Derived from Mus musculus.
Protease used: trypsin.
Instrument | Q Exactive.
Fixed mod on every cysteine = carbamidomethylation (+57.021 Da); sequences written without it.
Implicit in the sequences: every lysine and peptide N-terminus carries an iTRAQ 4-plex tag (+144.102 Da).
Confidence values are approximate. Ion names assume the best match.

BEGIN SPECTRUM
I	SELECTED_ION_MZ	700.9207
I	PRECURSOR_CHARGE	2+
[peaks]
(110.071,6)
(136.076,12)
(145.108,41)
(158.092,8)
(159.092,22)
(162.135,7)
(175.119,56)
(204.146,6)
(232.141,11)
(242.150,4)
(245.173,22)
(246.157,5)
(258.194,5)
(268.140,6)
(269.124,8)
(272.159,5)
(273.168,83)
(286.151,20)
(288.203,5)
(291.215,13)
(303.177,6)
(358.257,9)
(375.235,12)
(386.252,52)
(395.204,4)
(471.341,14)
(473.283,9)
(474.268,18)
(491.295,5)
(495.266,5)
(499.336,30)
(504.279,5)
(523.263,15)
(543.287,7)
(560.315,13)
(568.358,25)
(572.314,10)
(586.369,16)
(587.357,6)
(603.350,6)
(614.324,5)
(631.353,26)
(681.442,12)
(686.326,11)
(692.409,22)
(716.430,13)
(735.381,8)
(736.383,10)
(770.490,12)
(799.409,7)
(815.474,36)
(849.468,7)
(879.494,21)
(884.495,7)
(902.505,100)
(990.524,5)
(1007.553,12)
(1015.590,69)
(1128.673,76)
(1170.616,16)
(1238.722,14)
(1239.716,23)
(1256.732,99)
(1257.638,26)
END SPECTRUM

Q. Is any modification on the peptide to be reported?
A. No modifications to list.

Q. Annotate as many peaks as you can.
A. y_1 +R 175.119, y_2 +Q 303.177, y_4 +GL 473.283, y_5 +S 560.315, y_6 +A 631.353, y_8 +LA 815.474, y_9 +S 902.505, y_10 +L 1015.590, y_11 +L 1128.673, b_1 +Q 273.168, b_2 +L 386.252, b_3 +L 499.336, b_4 +S 586.369, b_6 +LA 770.490, y_1-NH3 158.092, y_2-NH3 286.151, y_5-NH3 543.287, y_6-NH3 614.324, y_9-H2O 884.495, b_4-H2O 568.358, b_5-H2O 681.442, a_1 245.173, a_2 358.257, a_3 471.341, precursor-NH3^2+ 692.409, int. LQ 242.150, int. SLA 272.159, tag ion 145.108

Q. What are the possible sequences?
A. QLLSLAASGLQR, 99%

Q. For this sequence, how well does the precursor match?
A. With a calculated m/z of 700.9207, the error comes to 0.0 ppm.